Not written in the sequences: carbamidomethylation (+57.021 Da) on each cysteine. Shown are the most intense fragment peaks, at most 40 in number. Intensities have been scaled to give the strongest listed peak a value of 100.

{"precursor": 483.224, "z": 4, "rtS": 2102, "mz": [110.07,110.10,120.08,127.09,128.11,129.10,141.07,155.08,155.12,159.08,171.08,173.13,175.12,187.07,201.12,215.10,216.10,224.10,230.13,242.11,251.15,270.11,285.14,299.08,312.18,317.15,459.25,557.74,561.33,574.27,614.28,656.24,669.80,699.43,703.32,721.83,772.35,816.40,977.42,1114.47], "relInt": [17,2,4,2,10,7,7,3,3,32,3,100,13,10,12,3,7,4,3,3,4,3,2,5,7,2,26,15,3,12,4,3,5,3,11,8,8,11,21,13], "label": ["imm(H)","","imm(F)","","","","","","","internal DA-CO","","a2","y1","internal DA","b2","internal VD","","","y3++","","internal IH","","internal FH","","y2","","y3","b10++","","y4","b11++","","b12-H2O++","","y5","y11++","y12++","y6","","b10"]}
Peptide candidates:
  TVDATSQ(+0.98)IHCIEDFHR (0.99)
Modified residues: deamidation on Q7 | Theoretical neutral mass: 1928.8687 Da | Backbone bonds with an ion: 9 of 15 | Protein: Thyroid receptor-interacting protein 6 (TRIP6, Q15654) | Observed mass: 1928.867 Da | Residues the ladder does not order: T1-V2, D3-A4, S6-C10

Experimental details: The sample originates from Homo sapiens. Fragment ions were generated by HCD.